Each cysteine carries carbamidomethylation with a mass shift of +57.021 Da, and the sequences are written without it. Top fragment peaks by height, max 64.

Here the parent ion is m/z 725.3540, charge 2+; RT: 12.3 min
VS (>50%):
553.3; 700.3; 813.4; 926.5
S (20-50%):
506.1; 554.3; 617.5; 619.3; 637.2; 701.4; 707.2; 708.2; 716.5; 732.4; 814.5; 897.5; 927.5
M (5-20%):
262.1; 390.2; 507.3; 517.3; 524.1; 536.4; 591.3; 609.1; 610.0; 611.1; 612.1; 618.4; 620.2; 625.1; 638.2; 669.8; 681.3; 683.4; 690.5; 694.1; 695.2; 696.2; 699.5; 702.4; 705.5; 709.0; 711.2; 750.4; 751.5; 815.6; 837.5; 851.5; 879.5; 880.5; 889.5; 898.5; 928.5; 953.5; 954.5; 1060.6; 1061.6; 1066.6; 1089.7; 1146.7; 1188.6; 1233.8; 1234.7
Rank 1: SESGYILFYQSR
Match probability: 99%
PTMs: none | Intensity explained: 69% | Backbone bonds with an ion: 9 of 11 | Measured neutral mass: 1448.693 Da | Cleavage: one end was not made by the enzyme
Identified fragments:
262.1: y2
390.2: y3
506.1: b5-H2O
507.3: b5-H2O M+1
524.1: b5
553.3: y4
554.3: y4 M+1
617.5: y10++
619.3: b6-H2O
620.2: b6-H2O M+1
637.2: b6
638.2: b6 M+1
683.4: y5-NH3
700.3: y5
701.4: y5 M+1
716.5: parent-H2O++
732.4: b7-H2O
750.4: b7
751.5: b7 M+1
813.4: y6
814.5: y6 M+1
879.5: b8-H2O
880.5: b8-H2O M+1
897.5: b8
898.5: b8 M+1
926.5: y7
927.5: y7 M+1
1060.6: b9
1061.6: b9 M+1
1089.7: y8
1146.7: y9
1188.6: b10

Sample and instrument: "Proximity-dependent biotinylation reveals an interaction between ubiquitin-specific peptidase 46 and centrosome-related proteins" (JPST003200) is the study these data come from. The sample comes from Mus musculus. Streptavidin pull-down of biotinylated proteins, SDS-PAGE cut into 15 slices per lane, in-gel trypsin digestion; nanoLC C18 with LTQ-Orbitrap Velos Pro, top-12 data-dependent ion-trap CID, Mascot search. Sample conditions: strain: Neuro2a; material: cells; treatment: biotin; extract: streptavidin pull-down, SDS-PAGE gel slice, in-gel trypsin digest; method: nanoLC C18, LTQ-Orbitrap Velos Pro, data-dependent CID. Protease: trypsin. The fragment scans are low resolution (about ±0.5 m/z).